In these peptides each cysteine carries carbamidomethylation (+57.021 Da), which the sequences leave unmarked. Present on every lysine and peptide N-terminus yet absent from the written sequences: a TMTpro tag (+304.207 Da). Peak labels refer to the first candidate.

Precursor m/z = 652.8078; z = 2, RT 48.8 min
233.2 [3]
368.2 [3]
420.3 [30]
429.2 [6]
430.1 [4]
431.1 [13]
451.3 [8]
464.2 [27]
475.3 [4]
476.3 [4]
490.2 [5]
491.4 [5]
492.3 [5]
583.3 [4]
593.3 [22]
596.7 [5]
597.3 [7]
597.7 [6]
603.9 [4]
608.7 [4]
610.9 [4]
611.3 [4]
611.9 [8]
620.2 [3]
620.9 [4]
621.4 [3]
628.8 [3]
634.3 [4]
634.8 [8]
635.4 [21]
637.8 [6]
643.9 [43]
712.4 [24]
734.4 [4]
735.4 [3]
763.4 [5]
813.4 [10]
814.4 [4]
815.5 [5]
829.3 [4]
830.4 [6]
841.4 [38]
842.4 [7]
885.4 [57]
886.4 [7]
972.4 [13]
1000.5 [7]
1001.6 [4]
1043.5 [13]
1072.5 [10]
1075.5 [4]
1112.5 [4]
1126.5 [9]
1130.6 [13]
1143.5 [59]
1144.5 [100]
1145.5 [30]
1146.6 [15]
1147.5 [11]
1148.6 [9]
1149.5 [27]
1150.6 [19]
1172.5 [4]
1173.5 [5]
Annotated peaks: 464.2 y4 | 593.3 y5 +E | 885.4 y7 +YE | 420.3 b1 +D | 583.3 b2 +Y | 712.4 b3 +E | 841.4 b4 +E | 972.4 b5 +M | 1043.5 b6 +A | 1130.6 b7 +S | 1112.5 b7-H2O | 643.9 p-H2O^2 | 842.4 b4+i | 886.4 y7+i
Hits:
1. DYEEMASR (confidence 99%)
Modified residues: only the fixed ones
Elemental formula: C48[13C]7H86N12[15N]2O20S
Calculated mass: 1303.6039 Da
Matched intensity: 37%
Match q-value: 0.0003
From protein: Protein PML (PML, P29590)
Position in protein: 308-315
Protein's organism: Homo sapiens
Observed mass: 1303.601 Da
Order taken from the database: none

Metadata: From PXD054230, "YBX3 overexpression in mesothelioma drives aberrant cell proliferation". This sample is of Homo sapiens origin. The sample: material: cultured cells; extract: OOPS interface (RNA-bound proteins); mixed conditions: mesothelioma patient-derived cell lines 7T, 8T, 13T and healthy primary control cells. Enzymatic digestion was performed using trypsin. The measurements used Orbitrap Fusion Lumos as the mass spectrometer and CID for fragmentation. Fragment masses are of low resolution, good to about 0.5 m/z.